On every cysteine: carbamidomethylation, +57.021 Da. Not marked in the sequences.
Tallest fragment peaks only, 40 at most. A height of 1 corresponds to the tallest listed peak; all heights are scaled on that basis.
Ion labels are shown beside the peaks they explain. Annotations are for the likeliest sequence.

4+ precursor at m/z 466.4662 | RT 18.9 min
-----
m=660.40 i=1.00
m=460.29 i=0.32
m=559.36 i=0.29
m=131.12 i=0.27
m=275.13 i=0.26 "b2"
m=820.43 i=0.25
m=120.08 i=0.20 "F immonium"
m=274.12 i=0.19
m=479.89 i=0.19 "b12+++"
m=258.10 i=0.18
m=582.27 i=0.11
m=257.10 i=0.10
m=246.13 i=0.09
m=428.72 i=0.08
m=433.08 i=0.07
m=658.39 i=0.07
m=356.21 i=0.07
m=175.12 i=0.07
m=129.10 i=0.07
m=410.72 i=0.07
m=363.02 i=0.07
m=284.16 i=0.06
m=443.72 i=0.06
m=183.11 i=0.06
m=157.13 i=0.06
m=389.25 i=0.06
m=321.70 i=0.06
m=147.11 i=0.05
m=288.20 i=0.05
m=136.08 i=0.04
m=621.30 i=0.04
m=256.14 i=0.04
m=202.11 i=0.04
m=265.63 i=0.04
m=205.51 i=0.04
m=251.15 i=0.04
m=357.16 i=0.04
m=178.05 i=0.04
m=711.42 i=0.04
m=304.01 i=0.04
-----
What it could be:
1) HHPWAERPSSHDFM[Oxidation]I | 0.60
Another precursor seems to contribute: LCTVATLR, 2+, precursor 467.26. Ions: 175.12 = y1, 274.12 = b2, 288.20 = y2, 389.25 = y3, 460.29 = y4, 559.36 = y5, 660.40 = y6, 820.43 = y7

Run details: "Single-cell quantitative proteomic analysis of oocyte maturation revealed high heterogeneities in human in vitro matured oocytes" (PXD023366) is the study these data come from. Species sampled: Homo sapiens. Sample conditions: material: oocyte (single cell); time: metaphase II; treatment: in vivo maturation. Peptides were generated by digestion with trypsin. The spectra come from Q Exactive HF, and fragmentation was by HCD.